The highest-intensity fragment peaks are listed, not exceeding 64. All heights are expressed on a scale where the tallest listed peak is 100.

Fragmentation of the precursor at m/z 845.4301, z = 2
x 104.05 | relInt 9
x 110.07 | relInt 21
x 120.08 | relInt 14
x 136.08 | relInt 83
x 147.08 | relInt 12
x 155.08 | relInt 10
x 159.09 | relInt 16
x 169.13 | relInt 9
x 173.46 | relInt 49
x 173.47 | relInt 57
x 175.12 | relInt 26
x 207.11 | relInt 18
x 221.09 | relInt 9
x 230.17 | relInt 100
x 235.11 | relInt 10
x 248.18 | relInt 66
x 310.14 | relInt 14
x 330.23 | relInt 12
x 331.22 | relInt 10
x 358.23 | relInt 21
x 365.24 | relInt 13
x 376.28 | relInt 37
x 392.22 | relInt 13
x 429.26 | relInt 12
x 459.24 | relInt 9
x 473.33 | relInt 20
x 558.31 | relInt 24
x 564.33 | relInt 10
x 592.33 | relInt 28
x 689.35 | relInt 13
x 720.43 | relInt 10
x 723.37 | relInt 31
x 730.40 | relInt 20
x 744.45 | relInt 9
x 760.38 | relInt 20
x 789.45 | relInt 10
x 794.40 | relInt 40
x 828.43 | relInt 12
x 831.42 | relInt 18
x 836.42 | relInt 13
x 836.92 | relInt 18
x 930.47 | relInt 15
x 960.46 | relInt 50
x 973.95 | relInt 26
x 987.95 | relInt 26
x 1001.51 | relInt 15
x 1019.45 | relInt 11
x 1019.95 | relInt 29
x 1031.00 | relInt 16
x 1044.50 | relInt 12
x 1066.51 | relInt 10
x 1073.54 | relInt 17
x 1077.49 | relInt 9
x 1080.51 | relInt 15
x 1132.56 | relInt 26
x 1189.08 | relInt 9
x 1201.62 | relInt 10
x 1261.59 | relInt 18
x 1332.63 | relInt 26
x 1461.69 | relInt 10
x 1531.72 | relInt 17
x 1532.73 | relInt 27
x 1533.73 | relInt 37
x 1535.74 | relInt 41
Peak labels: 230.17 = intact tag; 960.46 = b7; 1332.63 = y11; 1132.56 = y9; 175.12 = y1; 558.31 = b3; 358.23 = b1; 760.38 = b5; 730.40 = y5; 1261.59 = y10; 831.42 = b6; 836.92 = precursor-NH3^2+; 1073.54 = b8; 159.09 = imm(W); 1001.51 = y8; 930.47 = y7; 836.42 = precursor-H2O^2+; 689.35 = b4; 330.23 = a1; 429.26 = b2; 104.05 = imm(M)
Likeliest peptide: (+229.16)-QAEMAAEIQQWR
Probability correct: 99%
Mods: a TMT 6/10/11-plex tag on the N-terminus | Monoisotopic mass: 1688.8507 Da | Error: -3.0 ppm | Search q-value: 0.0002 | Source protein: Uncharacterized protein (CTHT_0056830, G0SCD5)

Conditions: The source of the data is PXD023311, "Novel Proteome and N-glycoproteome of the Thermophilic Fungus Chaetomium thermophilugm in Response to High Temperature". Source organism: Thermochaetoides thermophila. The protein sample was treated with trypsin for digestion. Spectra were recorded on Q Exactive Plus using HCD fragmentation.